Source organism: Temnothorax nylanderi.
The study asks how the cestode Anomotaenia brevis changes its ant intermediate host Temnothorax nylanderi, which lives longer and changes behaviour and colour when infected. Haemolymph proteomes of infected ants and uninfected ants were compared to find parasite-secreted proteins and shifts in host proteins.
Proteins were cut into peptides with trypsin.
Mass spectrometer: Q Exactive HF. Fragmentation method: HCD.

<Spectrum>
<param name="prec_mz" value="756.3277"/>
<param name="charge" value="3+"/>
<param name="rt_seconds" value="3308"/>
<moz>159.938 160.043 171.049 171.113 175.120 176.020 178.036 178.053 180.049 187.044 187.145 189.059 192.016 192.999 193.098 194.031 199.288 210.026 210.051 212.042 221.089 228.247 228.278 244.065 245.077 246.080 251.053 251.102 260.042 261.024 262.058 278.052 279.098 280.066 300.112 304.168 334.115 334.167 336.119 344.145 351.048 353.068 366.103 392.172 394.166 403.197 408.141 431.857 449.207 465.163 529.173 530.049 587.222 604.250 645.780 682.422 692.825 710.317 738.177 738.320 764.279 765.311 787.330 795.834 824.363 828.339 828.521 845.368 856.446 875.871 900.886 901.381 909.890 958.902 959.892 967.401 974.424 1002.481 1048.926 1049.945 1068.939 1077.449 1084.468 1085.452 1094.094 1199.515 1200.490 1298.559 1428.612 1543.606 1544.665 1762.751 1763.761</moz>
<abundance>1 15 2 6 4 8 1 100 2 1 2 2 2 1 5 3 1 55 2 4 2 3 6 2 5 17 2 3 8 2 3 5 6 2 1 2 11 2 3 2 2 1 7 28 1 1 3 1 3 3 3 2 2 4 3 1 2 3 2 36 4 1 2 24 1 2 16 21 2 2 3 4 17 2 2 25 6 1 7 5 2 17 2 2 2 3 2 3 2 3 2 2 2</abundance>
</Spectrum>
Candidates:
1. LGYDEVDGQC(+57.02)RPIC(+57.02)PDGC(+57.02)R (high)
PTMs: carbamidomethylation on C10, carbamidomethylation on C14 and carbamidomethylation on C18
Matched intensity: 38%
Order not fixed by the main ion series: G8-Q9, C10-R11, P12-I13, P15-D16, G17-C18
What each peak is: {"b2": 171.113, "y1": 175.120, "int GYD": 336.119, "int DEV": 344.145, "y3": 392.172, "int YDE": 408.141, "b4": 449.207, "int GYDE": 465.163, "y5-NH3": 587.222, "y5": 604.250, "y10++": 645.780, "y12++": 738.320, "y6": 764.279, "y13-NH3++": 787.330, "y13++": 795.834, "y14++": 845.368, "y15-H2O++": 900.886, "y15-NH3++": 901.381, "y15++": 909.890, "y16-NH3++": 958.902, "y16++": 967.401, "y8": 974.424, "y17++": 1048.926, "y18-NH3++": 1068.939, "y18++": 1077.449}